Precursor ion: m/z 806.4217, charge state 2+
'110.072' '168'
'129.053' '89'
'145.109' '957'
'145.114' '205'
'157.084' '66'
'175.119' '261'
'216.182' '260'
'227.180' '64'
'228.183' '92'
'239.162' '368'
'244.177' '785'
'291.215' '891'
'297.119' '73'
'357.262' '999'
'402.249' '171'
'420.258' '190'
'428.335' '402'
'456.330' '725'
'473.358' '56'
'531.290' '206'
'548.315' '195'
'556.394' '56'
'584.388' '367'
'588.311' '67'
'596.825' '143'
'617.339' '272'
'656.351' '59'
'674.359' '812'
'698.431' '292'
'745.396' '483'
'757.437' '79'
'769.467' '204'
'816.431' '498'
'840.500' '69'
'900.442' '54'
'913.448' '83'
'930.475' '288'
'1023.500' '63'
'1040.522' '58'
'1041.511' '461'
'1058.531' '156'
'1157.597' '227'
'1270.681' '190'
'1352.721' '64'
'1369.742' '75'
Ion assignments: 291.215 is y1, 420.258 is y2, 548.315 is y3, 244.177 is b1, 357.262 is b2, 456.330 is b3, 584.388 is b4, 698.431 is b5, 769.467 is b6, 840.500 is b7, 402.249 is y2-H2O, 531.290 is y3-NH3, 617.339 is y4-H3PO4, 674.359 is y5-H3PO4, 745.396 is y6-H3PO4, 816.431 is y7-H3PO4, 930.475 is y8-H3PO4, 1058.531 is y9-H3PO4, 1157.597 is y10-H3PO4, 1270.681 is y11-H3PO4, 216.182 is a1, 428.335 is a3, 556.394 is a4, 757.437 is precursor-H3PO4++, 145.109 is tag ion
ID: [iTRAQ4plex]-VLVQNAAGS[Phospho]QEK[iTRAQ4plex]
Reliability: 99%
Formula: C60[13C]6H115N18[15N]2O24P | Monoisotopic mass: 1610.8273 Da | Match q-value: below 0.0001 | From protein: Talin-1 (Tln1, P26039) | Organism: Mus musculus | Order not fixed by the main ion series: G8-S9

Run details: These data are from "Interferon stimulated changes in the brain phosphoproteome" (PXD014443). Sample species: Mus musculus. Conditions of this sample: material: primary astrocytes; extract: singly phosphorylated peptides; fraction: 2. Protein digestion was performed with trypsin. Spectra from Q Exactive.